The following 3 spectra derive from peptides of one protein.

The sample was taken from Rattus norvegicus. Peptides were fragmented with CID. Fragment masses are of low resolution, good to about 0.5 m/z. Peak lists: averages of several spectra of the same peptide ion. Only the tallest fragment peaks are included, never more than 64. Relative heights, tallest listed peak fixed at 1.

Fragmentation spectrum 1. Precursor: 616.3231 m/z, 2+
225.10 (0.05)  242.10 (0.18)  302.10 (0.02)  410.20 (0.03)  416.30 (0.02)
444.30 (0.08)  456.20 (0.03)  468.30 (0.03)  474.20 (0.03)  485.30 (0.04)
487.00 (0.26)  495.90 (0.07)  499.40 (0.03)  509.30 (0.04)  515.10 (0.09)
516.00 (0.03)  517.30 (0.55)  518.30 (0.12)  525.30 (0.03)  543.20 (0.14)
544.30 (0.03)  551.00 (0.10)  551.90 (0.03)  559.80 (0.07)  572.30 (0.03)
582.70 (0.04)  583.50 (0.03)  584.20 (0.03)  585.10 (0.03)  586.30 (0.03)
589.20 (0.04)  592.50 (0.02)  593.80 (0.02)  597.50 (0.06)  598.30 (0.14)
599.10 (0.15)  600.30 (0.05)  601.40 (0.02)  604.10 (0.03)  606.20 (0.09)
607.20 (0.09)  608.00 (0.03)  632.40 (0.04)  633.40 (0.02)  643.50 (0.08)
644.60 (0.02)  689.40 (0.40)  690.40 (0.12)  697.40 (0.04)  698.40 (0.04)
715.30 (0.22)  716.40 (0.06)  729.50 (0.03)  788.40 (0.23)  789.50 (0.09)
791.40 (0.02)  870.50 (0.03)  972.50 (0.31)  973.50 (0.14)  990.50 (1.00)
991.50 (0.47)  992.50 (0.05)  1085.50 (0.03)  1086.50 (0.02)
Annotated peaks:
517.30 y4
689.40 y6 +TA
788.40 y7 +V
990.50 y9 +DS
495.90 y9^2
242.10 b2 +QL
444.30 b4 +DS
543.20 b5 +V
715.30 b7 +TA
1085.50 y10-H2O
225.10 b2-NH3
525.30 b5-H2O
697.40 b7-H2O
972.50 a9 or y9-H2O
607.20 parent-H2O^2
518.30 y4 isotope
544.30 b5 isotope
690.40 y6 isotope
716.40 b7 isotope
789.50 y7 isotope
991.50 y9 isotope
ID: QLDSVTAERGR (95%)

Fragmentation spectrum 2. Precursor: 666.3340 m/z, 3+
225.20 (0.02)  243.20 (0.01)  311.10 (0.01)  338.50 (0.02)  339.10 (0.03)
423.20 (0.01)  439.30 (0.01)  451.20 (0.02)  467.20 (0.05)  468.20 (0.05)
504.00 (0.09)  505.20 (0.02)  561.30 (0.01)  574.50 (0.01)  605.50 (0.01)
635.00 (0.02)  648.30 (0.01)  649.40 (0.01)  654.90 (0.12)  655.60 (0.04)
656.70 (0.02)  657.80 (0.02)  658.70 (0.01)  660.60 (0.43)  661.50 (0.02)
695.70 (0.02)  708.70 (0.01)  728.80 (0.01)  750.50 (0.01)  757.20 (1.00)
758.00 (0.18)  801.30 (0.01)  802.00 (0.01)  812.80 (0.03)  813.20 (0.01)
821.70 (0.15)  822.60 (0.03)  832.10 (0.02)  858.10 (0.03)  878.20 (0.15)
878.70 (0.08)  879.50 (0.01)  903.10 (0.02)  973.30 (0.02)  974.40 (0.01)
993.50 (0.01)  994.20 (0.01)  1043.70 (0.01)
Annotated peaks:
504.00 y8^2
757.20 y12^2
821.70 y13^2 +E
878.20 y14^2 +L
339.10 b3-NH3
467.20 b4-H2O
903.10 b15-H2O^2
660.60 parent-H2O^3
ID: QNLEPFFDAYVNDLRR (99%)

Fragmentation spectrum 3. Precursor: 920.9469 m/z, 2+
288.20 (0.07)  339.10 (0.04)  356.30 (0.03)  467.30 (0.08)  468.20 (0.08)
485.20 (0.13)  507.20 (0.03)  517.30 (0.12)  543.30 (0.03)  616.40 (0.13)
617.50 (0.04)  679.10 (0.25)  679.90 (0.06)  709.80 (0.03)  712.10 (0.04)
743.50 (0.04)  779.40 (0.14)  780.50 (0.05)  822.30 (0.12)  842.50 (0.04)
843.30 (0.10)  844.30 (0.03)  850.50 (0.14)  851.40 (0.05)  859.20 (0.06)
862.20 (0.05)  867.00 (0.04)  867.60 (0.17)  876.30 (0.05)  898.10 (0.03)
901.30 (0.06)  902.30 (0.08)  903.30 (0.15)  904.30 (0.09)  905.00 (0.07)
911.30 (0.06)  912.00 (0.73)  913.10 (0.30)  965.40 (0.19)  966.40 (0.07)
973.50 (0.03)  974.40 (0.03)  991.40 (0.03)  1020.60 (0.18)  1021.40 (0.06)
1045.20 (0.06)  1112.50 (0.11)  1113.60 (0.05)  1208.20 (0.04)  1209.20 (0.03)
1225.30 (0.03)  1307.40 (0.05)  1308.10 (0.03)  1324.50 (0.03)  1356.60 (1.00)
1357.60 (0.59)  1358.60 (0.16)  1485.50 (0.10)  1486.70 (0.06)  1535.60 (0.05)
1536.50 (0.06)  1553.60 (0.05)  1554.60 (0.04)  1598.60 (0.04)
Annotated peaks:
288.20 y2 +LR
517.30 y4 +ND
616.40 y5 +V
779.40 y6 +Y
850.50 y7 +A
965.40 y8 +D
1112.50 y9 +F
1356.60 y11 +PF
679.10 y11^2
1485.50 y12 +E
743.50 y12^2
356.30 b3 +QNL
485.20 b4 +E
876.30 b7 +PFF
991.40 b8 +D
1324.50 b11 +AYV
1553.60 b13 +ND
339.10 b3-NH3
467.30 b4-H2O
973.50 b8-H2O
1535.60 b13-H2O
912.00 parent-H2O^2
617.50 y5 isotope
780.50 y6 isotope
851.40 y7 isotope
966.40 y8 isotope
1113.60 y9 isotope
1357.60 y11 isotope
1486.70 y12 isotope
1554.60 b13 isotope
ID: QNLEPFFDAYVNDLR (99%)

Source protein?
Keratin, type II cytoskeletal 75 (Krt75, Q6IG05).

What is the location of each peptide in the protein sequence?
QNLEPFFDAYVNDLR (185-199), QNLEPFFDAYVNDLRR (185-200), QLDSVTAERGR (201-211).

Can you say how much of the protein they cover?
27 out of 542 residues (5%).